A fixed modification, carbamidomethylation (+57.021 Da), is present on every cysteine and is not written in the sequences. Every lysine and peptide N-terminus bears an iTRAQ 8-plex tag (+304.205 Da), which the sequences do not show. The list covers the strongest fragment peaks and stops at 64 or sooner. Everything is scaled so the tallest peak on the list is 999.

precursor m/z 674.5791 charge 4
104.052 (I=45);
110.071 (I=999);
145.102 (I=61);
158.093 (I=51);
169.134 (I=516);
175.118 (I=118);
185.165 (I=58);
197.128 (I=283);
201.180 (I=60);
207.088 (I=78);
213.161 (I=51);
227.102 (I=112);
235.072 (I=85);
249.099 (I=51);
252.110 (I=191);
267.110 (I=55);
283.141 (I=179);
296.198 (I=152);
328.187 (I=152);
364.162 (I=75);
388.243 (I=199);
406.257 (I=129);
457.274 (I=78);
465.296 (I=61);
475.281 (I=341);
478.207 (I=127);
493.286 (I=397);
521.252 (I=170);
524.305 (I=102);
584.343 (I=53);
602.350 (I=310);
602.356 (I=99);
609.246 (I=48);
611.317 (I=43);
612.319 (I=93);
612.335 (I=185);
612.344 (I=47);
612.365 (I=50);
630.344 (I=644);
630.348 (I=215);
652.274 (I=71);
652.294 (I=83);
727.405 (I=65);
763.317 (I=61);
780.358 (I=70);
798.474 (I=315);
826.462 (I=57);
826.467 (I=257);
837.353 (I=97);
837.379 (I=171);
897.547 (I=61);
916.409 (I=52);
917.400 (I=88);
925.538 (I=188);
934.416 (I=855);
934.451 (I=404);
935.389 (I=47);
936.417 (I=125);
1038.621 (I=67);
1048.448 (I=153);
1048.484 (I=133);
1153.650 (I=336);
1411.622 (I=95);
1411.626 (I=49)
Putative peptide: TSHPVVIDMPEHNPGQMGGTMR [0.99]
Molecular formula: C106[13C]7H183N34[15N]O35S3; Calculated monoisotopic mass: 2694.2983 Da; Bonds covered: 16 of 21; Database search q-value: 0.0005; Precursor neutral mass: 2694.287 Da
Identified fragments: H immonium (110.071), y9 (934.416), int PV-CO (169.134), b2 (493.286), b2-H2O (475.281), b8 (1153.650), a5 (798.474), int PV (197.128), b5 (826.467), b3 (630.348), int HN (252.110), b6 (925.538), int PGQ (283.141), y8 (837.379), y5 (521.252), int PVV (296.198), int VID (328.187), y10 (1048.484), b1 (406.257), int PEHN (478.207), y1 (175.118), int PE (227.102), int PVVID (524.305), a3 (602.356), y13 (1411.622), y9-NH3 (917.400), y6 (652.294), int PEH (364.162), y7 (780.358), b7 (1038.621), b4 (727.405), a6 (897.547), a2 (465.296), y7-NH3 (763.317), int VI-CO (185.165), int EH (267.110), y9-H2O (916.409), y1-NH3 (158.093), int VI (213.161), int EH-H2O (249.099), b3-H2O (612.344), M immonium (104.052)

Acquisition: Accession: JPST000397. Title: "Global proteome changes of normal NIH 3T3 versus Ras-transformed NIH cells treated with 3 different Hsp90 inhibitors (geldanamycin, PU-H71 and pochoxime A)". The sample derives from Mus musculus. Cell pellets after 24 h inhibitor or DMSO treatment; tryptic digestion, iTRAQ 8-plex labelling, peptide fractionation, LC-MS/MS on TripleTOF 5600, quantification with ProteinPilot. The sample: material: cultured fibroblast cells; time: 24 h treatment; medium: DMEM with 10% fetal bovine serum; mixed in run: normal NIH-3T3 and Ras-transformed NIH-3T3 cells treated with vehicle (DMSO), geldanamycin, PU-H71 or pochoxime A. Proteins were proteolysed with trypsin. The instrument used was TripleTOF 5600.